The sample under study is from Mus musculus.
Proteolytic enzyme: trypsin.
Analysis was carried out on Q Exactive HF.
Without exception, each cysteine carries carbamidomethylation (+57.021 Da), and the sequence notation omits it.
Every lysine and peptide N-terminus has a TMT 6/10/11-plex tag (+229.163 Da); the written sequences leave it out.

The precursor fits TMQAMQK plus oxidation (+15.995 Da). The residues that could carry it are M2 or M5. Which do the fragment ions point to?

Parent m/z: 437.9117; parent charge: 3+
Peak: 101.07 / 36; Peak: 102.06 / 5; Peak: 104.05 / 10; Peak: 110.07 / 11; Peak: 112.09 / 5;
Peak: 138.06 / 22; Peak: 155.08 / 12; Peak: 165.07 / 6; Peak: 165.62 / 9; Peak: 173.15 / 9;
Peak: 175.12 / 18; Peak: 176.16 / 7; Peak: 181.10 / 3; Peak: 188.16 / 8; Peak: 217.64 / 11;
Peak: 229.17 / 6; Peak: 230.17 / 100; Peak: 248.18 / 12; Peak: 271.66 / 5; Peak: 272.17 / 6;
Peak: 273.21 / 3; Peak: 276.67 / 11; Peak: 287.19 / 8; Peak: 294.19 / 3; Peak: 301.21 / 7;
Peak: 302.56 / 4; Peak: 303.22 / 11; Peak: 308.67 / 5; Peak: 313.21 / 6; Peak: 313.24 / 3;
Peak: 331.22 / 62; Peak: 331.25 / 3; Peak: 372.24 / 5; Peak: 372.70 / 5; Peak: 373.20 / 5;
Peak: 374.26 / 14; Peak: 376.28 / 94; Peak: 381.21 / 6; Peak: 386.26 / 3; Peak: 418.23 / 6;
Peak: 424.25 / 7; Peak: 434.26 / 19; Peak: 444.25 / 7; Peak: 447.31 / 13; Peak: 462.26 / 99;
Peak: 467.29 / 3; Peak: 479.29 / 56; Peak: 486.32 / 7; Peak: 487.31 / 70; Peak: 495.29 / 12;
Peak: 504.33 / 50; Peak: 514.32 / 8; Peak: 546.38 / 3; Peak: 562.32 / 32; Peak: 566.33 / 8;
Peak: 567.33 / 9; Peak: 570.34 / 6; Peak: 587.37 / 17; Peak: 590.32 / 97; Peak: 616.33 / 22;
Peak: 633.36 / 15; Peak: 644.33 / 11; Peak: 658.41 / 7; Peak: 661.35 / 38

M5 is the site: TMQAM[+15.9949]QK. The fragment evidence, b2 at 462.26, b3 at 590.32 and b4 at 661.35, agrees with M5 but not with M2.

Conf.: firm, 99%
Peaks accounted for: 230.17 = whole tag, 462.26 = b2, 590.32 = b3, 376.28 = y1, 487.31 = y2-NH3, 331.22 = b1, 504.33 = y2, 661.35 = b4, 101.07 = imm(Q), 562.32 = a3, 434.26 = a2, 587.37 = y3-CH4SO, 633.36 = y3-H2O, 644.33 = b4-NH3, 303.22 = a1, 104.05 = imm(M), 444.25 = b2-H2O, 486.32 = y2-H2O, 658.41 = y4-CH4SO